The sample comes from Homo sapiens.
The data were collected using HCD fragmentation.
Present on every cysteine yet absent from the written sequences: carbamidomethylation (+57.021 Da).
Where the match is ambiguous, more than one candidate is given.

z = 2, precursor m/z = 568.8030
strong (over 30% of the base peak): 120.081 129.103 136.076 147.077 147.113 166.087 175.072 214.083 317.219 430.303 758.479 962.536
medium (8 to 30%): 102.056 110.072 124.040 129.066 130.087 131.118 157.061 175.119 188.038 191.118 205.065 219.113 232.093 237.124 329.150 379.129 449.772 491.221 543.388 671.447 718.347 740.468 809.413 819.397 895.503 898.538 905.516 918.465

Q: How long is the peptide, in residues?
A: Its length is 11 residues.

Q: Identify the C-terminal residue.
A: The residue is lysine (K).

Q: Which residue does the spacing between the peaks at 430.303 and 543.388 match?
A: A residue mass of 113.084, that of leucine or isoleucine (L/I), matches the observed gap of 113.085.

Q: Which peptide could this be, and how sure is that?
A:
1. SSGM(ox)SQLIGLK, probability 0.99

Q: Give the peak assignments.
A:
129.103 → y1-18
130.087 → y1-17
147.077 → a2
147.113 → y1
157.061 → b2-18
175.072 → b2
205.065 → GM(ox) internal
214.083 → b3-18
232.093 → b3
317.219 → y3
379.129 → b4
430.303 → y4
543.388 → y5
671.447 → y6
740.468 → y7-18
758.479 → y7
898.538 → y9-64
905.516 → y8
962.536 → y9